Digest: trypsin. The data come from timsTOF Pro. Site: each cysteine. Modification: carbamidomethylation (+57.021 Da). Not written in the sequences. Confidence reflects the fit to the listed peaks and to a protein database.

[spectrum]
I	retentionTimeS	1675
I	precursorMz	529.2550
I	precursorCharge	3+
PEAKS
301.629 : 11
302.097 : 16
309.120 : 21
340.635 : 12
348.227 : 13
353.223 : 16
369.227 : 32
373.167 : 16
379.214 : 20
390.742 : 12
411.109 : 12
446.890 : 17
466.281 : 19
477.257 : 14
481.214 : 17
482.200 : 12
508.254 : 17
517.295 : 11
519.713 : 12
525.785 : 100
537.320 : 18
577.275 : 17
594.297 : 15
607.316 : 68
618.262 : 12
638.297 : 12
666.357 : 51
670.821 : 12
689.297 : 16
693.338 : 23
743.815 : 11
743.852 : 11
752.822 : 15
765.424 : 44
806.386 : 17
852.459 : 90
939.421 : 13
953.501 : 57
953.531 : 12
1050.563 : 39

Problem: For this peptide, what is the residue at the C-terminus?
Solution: Arginine, written R.

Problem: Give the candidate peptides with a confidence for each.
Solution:
- AEGDYPTSVEAYKR [99%]

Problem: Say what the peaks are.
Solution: 302.097 [internal-EGD], 466.281 [y3], 477.257 [y8^2], 525.785 [y9^2], 537.320 [y4], 607.316 [y10^2], 666.357 [y5], 693.338 [y12^2], 765.424 [y6], 852.459 [y7], 953.501 [y8], 1050.563 [y9]

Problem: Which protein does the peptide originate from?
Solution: Uncharacterized protein (EDS130_LOCUS12089, A0A814QC01, Adineta ricciae), residues 55 to 68 (shared; other genes: 1).